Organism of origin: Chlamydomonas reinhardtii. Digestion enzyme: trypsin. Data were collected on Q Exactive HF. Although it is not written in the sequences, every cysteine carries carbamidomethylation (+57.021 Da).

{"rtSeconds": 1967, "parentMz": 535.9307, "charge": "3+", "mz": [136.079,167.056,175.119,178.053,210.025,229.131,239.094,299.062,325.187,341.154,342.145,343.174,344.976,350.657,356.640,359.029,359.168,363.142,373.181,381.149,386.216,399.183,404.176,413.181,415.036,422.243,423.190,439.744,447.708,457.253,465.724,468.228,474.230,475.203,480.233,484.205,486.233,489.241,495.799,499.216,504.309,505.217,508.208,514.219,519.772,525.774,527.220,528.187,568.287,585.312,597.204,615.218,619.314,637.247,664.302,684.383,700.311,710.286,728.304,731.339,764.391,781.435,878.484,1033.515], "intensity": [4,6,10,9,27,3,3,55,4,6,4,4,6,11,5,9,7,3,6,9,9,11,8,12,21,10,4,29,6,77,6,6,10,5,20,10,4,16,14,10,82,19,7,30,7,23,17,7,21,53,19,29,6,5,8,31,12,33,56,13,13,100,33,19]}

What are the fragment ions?
457.25: y4 | 229.13: y4++ | 585.31: y5 +Q | 684.38: y6 +V | 781.44: y7 +P | 878.48: y8 +P | 439.74: y8++ | 381.15: b3 +NEH | 528.19: b4 +M[Oxidation] | 615.22: b5 +S | 728.30: b6 +L | 413.18: b7++ +P | 343.17: y3-NH3 | 568.29: y5-NH3 | 363.14: b3-H2O | 597.20: b5-H2O | 664.30: b6-CH4SO | 710.29: b6-H2O | 404.18: b7-H2O++ | 700.31: a6 | 325.19: internal-PVQ | 422.24: internal-PPVQ

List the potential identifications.
NEHM[Oxidation]SLPPVQPNRA (confidence 0.99)